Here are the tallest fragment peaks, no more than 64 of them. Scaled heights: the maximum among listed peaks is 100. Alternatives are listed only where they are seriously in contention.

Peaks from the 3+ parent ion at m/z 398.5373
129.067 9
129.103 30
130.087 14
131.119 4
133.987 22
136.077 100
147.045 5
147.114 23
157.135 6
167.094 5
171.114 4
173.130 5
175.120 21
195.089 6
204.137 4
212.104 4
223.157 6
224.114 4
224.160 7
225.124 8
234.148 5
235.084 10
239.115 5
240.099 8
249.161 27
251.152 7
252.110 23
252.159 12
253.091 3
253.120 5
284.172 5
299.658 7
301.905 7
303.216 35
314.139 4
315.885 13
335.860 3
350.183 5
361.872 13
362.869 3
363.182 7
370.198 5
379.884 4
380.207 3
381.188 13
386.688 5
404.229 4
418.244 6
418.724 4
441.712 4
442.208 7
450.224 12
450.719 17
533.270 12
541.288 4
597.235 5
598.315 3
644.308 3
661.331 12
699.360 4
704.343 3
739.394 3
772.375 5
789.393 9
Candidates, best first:
1. YIQQQDDKR (prob. 99%)
Monoisotopic mass: 1192.5836 Da | Bonds covered: 6 of 8 | Order taken from the database: Y1-Q3
Annotated peaks: 136.077 (Y immonium), 175.120 (y1), 249.161 (a2), 303.216 (y2), 386.688 (y6-NH3++), 418.244 (y3), 450.224 (y7-H2O++), 450.719 (y7-NH3++), 533.270 (b4), 644.308 (b5-NH3), 661.331 (b5), 772.375 (y6-NH3), 789.393 (y6)

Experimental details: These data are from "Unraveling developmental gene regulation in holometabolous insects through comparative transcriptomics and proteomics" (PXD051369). The sample was obtained from Bombyx mori. Protein cleavage by trypsin. MS instrument: Orbitrap Exploris 480 | fragmentation: HCD.